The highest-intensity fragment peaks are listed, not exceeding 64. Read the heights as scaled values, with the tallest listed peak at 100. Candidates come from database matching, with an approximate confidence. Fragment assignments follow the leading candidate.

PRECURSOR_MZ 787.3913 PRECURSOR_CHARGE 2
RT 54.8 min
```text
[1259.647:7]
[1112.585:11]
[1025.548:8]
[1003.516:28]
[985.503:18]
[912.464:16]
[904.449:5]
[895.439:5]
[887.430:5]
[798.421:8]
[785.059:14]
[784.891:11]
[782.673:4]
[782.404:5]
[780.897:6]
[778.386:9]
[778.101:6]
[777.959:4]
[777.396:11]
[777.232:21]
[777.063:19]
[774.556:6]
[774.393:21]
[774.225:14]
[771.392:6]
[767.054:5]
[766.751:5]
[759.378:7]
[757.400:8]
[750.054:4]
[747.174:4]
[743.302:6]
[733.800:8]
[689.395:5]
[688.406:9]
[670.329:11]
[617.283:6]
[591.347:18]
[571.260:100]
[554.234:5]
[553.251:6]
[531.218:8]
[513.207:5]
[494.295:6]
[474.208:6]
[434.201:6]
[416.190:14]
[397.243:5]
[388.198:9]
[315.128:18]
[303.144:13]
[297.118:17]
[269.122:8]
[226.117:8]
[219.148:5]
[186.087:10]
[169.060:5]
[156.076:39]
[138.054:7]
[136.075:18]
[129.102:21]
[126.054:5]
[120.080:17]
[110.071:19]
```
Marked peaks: 110.071 imm. H; 120.080 imm. F; 156.076 y1+; 169.060 b2-H2O+; 186.087 int. GQ; 269.122 int. PGN; 297.118 b3-H2O+; 303.144 y2+; 315.128 b3+; 416.190 int. PGNF; 474.208 y4+; 531.218 b5-H2O+; 554.234 y5-NH3+; 571.260 y5+; 670.329 y6+; 778.386 precursor-H2O++; 798.421 y7+; 887.430 b8-NH3+; 895.439 y8-NH3+; 904.449 b8+; 912.464 y8+; 985.503 b9-H2O+; 1003.516 b9+; 1025.548 y9+; 1112.585 y10+; 1259.647 y11+
Peptide call: EGQFSINKVPGNFH
Estimated probability: 99%
Modifications: none | Molecular formula: C71H104N20O21 | Monoisotopic mass: 1572.7685 Da | Mass error: -0.3 ppm | Intensity explained: 55% | Backbone bonds with an ion: 10 of 13 | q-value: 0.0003 | Source protein: Endoplasmic reticulum-Golgi intermediate compartment protein 1 (ERGIC1, Q969X5) | Precursor neutral mass: 1572.768 Da | Order taken from the database: E1-Q3, G11-N12

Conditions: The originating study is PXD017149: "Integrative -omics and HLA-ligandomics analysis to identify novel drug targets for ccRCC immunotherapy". Species: Homo sapiens. Sample conditions: material: tumor tissue; clinical group: clear cell renal cell carcinoma; extract: HLA class II peptides (Tü39 and L243 immunoprecipitation). No protease digestion was performed before the peptides were measured. The spectra come from LTQ Orbitrap, and fragmentation was by HCD.